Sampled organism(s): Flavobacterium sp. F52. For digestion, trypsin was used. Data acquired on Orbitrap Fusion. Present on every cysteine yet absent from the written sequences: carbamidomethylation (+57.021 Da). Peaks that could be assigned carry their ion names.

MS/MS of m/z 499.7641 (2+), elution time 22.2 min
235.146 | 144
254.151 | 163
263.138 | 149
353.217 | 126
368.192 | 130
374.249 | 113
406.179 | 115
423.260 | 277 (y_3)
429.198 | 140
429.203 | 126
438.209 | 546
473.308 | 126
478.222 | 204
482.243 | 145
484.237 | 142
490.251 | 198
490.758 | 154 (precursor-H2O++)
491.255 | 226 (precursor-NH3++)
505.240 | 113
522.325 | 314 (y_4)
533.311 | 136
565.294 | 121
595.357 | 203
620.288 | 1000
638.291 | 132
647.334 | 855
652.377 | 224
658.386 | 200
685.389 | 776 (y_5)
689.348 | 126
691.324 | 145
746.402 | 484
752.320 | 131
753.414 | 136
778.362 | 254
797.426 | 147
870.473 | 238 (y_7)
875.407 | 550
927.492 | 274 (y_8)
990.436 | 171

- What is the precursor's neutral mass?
  997.514 Da, from (m/z − 1.00728) × 2.

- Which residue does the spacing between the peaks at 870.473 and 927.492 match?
  Gap of 57.019 observed, consistent with residue mass 57.021 for glycine (G).

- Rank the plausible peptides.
  AGGQYVYLK - fairly high, 90%

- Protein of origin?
  Amino acid permease (UN65_10960, A0AAI8CIE3, Flavobacterium columnare), residues 75 to 83 (other genes whose proteins hold it: 6).